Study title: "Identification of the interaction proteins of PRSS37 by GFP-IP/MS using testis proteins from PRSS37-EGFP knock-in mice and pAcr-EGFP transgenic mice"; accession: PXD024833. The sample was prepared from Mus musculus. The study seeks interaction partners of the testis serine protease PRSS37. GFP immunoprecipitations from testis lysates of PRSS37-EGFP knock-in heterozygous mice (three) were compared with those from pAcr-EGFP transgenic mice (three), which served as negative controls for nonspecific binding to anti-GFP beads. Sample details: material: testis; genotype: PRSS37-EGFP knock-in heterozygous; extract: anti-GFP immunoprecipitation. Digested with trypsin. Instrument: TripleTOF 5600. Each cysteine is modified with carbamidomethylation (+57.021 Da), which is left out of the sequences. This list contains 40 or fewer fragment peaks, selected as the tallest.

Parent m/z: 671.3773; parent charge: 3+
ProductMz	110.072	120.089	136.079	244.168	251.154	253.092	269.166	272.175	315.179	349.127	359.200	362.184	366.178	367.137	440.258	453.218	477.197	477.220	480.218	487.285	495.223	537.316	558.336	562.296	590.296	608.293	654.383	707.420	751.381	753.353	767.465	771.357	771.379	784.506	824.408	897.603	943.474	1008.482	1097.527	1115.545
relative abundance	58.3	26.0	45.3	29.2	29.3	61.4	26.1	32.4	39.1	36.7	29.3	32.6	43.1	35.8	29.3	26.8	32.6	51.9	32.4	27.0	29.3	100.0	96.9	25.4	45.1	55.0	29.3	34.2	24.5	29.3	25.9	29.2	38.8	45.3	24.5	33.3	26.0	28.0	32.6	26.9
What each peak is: y2 244.168, y5 558.336, y7 784.506, y8 897.603, b4 495.223, b5 608.293, b6 771.357, b10 1115.545, y6-NH3 654.383, y7-NH3 767.465, b3-H2O 362.184, b5-H2O 590.296, b6-H2O 753.353, b7-H2O 824.408, b10-H2O 1097.527, HD internal 253.092, ASR internal 315.179, LHD internal 366.178, imm. H 110.072
Putative peptide: ELHDLYATTAILLASRPK
Confidence: fairly confident, 90%
Calculated mass: 2011.1102 Da | Cleavages seen: 7 of 17 | Protein: A disintegrin and metallopeptidase domain 4 (Adam4, Q8CGQ2) | Residues: 297-314 | Protein's organism: Mus musculus | Precursor neutral mass: 2011.110 Da | Order not fixed by the main ion series: E1-D4, A7-A10, A14-R16, P17-K18